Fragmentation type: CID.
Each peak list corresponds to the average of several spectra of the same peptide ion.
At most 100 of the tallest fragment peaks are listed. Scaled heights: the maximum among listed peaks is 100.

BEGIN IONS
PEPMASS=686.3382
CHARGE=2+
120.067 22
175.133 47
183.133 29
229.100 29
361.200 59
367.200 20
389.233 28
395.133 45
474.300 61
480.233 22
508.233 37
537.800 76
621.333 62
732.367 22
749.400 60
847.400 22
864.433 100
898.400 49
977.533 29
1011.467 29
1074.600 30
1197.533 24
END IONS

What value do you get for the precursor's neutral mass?
In daltons, 1370.662, from (m/z − 1.00728) × 2.

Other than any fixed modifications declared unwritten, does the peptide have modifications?
Yes, it is modified: cyclisation to pyroglutamate on Q1.

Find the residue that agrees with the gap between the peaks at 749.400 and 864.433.
gap=115.033; residue=aspartate (D); residue mass=115.027

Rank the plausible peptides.
Q[Gln->pyro-Glu]GEPLDQFLWR, near certain, 99%

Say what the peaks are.
361.200 y2; 474.300 y3; 621.333 y4; 749.400 y5; 864.433 y6; 977.533 y7; 1074.600 y8; 537.800 y8++; 508.233 b5; 898.400 b8; 1011.467 b9; 1197.533 b10; 732.367 y5-NH3; 847.400 y6-NH3

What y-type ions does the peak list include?
y2, y3, y4, y5, y6, y7 and y8.

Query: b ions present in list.
b5, b8, b9 and b10.